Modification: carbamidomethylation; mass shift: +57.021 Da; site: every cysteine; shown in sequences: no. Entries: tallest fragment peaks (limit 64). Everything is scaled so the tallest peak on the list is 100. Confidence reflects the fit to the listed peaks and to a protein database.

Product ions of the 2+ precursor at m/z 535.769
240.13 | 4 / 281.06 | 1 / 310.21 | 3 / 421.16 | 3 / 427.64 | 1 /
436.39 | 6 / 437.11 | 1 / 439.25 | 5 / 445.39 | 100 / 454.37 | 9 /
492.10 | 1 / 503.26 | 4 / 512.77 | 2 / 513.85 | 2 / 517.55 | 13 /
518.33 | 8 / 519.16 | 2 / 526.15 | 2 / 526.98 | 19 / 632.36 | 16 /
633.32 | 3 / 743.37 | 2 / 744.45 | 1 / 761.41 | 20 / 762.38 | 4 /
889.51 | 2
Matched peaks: 310.21: y2 +KY | 439.25: y3 +E | 503.26: b4 | 632.36: b5 +E | 761.41: b6 +E | 889.51: b7 +K | 445.39: b7++ | 421.16: y3-H2O | 743.37: b6-H2O | 526.98: p-H2O++ | 633.32: b5 iso1 | 762.38: b6 iso1
Putative peptide: SRKMEEKY, probability 99%
PTMs: none
Species: Homo sapiens
Observed mass: 1069.523 Da
Cleavage: one end was not made by the enzyme
Order taken from the database: S1-M4

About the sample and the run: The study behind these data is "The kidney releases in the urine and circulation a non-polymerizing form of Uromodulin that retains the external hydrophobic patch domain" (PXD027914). The material is from Homo sapiens. Sample conditions: method: Orbitrap Fusion Lumos, chymotrypsin digest, CID. Digested with chymotrypsin. The experiment used CID for fragmentation. Fragment masses are of low resolution, good to about 0.5 m/z.